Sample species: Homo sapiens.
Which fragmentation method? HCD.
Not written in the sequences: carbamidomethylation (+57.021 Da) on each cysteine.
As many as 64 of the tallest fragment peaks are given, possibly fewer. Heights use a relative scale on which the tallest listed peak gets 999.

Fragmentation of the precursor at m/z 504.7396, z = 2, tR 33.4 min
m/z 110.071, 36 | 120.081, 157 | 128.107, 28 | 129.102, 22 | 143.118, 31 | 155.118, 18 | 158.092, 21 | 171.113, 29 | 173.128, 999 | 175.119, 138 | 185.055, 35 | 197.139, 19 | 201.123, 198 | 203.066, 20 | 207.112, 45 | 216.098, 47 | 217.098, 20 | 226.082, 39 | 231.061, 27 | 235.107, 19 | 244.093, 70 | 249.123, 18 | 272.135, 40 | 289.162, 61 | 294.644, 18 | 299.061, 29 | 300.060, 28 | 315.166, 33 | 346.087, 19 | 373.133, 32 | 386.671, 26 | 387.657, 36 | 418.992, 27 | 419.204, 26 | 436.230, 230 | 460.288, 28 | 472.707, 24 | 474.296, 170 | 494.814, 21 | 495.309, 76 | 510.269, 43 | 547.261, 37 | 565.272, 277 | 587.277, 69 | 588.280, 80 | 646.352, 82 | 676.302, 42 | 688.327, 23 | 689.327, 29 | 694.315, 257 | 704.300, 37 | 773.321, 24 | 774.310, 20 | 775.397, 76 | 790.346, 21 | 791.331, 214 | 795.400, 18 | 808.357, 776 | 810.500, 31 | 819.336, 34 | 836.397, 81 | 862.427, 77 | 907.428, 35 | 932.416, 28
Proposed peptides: {"SLNEEFNR": "near certain, 99%"}
Formula: C42H65N13O16 | Bond coverage: 6 of 7 | Protein match: Chondroitin sulfate N-acetylgalactosaminyltransferase 2 (CSGALNACT2, Q8N6G5) | Position in protein: 338-345 | Precursor neutral mass: 1007.465 Da | Residues whose order the peaks leave open: S1-L2
Fragment matches: 175.12 y1, 289.16 y2, 436.23 y3, 565.27 y4, 694.32 y5, 808.36 y6, 201.12 b2, 315.17 b3, 158.09 y1-NH3, 272.14 y2-NH3, 419.20 y3-NH3, 547.26 y4-H2O, 676.30 y5-H2O, 790.35 y6-H2O, 791.33 y6-NH3, 173.13 a2, 216.10 internal-NE-CO, 226.08 internal-NE-H2O, 244.09 internal-NE, 373.13 internal-NEE, 120.08 imm. F